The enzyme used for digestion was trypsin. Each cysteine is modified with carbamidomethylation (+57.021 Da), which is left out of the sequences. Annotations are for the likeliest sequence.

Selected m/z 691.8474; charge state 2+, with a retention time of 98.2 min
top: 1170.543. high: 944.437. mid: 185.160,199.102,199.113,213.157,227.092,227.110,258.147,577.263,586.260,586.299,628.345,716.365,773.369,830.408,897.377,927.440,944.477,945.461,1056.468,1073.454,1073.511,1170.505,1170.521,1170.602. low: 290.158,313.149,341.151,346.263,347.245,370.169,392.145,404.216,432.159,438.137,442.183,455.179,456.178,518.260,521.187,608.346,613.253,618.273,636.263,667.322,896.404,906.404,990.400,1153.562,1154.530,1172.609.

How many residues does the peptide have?
The peptide has 13 residues.

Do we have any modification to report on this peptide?
No modification to report.

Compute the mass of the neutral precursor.
1381.680 Da = 2 × (m/z − 1.00728).

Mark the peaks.
404.216  y3
518.260  y4
716.365  y6
773.369  y7
830.408  y8
944.437  y9
1170.543  y11
213.157  b2
258.147  y2-NH3
1056.468  y10-NH3
577.263  y11-NH3++

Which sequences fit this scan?
LVPENGGPTNEQK
Match confidence: high, 99%
Competing matches: nothing close

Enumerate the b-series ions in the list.
b2.

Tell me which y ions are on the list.
y3, y4, y6, y7, y8, y9 and y11.